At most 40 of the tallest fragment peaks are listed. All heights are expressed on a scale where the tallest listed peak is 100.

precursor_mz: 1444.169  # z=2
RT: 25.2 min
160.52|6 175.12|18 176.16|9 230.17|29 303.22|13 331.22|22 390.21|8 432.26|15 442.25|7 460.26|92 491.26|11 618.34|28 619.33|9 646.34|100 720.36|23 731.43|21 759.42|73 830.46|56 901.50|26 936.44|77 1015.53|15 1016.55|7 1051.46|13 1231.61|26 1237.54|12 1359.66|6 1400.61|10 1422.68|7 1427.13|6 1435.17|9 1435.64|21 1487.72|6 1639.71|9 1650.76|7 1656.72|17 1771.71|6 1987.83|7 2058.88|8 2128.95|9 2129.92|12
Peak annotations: y1 +R at 175.12 | y3 +SQ at 390.21 | y4 +T at 491.26 | y6 +TQ at 720.36 | y8 +SE at 936.44 | y9 +D at 1051.46 | y10 +W at 1237.54 | y11 +Y at 1400.61 | y13 +QQ at 1656.72 | b1 +(tmt)-T at 331.22 | b2 +E at 460.26 | b3 +W at 646.34 | b4 +I at 759.42 | b5 +A at 830.46 | b6 +A at 901.50 | b7 +N at 1015.53 | b9 +TD at 1231.61 | b11 +QQ at 1487.72 | y13-NH3 at 1639.71 | b2-H2O at 442.25 | a1 at 303.22 | a2 at 432.26 | a3 at 618.34 | a4 at 731.43 | p-H2O++ at 1435.17 | cleaved tag at 230.17
Likeliest peptide: (tmt)-TEWIAANTDQQYWDSETQTSQR, 99%
PTMs: a TMT 6/10/11-plex tag on the N-terminus | Theoretical neutral mass: 2886.3259 Da | Intensity explained: 86% | Bonds covered: 16 of 21 | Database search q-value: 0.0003 | Measured neutral mass: 2886.323 Da | Residues whose order the peaks leave open: T8-D9, S15-E16, T17-Q18, S20-Q21

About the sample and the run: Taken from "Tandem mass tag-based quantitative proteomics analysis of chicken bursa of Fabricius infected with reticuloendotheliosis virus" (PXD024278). The sample was prepared from Gallus gallus. Sample details: strain: specific-pathogen-free chicken; material: bursa of Fabricius; fraction: 5. Proteins were digested with trypsin. Instrument and fragmentation method: Q Exactive Plus, HCD.